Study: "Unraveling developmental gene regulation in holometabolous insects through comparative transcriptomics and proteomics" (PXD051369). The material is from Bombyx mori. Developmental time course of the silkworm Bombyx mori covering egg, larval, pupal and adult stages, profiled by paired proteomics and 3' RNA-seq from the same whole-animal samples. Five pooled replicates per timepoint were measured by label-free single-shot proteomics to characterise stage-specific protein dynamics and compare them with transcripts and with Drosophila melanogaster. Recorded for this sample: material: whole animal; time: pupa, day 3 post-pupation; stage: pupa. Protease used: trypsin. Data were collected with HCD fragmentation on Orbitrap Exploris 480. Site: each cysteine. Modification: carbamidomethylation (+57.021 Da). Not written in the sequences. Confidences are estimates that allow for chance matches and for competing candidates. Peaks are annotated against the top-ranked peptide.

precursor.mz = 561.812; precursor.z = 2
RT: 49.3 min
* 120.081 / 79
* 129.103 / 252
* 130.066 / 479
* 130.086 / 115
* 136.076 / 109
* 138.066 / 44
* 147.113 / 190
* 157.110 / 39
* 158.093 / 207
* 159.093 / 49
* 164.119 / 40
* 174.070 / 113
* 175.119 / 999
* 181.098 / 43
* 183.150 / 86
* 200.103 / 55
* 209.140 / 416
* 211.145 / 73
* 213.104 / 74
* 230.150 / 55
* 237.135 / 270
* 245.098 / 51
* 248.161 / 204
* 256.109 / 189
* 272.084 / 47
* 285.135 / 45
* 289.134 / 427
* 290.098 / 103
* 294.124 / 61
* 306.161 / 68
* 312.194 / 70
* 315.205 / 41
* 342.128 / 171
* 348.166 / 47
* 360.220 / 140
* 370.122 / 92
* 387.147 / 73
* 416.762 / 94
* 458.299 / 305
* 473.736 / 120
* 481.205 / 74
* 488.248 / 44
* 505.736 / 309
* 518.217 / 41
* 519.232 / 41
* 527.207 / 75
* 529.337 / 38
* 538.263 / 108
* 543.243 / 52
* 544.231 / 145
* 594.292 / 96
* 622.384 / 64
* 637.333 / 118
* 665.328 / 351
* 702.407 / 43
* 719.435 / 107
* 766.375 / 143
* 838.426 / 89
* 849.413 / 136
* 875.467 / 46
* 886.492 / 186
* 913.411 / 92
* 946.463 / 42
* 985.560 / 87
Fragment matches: 209.14 (a2) | 665.33 (b6) | 458.30 (y4) | 237.14 (b2) | 129.10 (y1-H2O) | 248.16 (y2) | 147.11 (y1) | 886.49 (y8) | 637.33 (a6) | 130.09 (y1-NH3) | 594.29 (b5) | 985.56 (y9) | 481.21 (b4) | 312.19 (internal PLT) | 230.15 (y2-H2O) | 348.17 (b3-H2O) | 875.47 (b8) | 529.34 (y5)
Putative peptide: HVEDLAPLTK
Confidence: almost certain
Other contenders: nothing close
Elemental formula: C50H83N13O16 | Bonds covered: 7 of 9 | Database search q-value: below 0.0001 | Observed mass: 1121.609 Da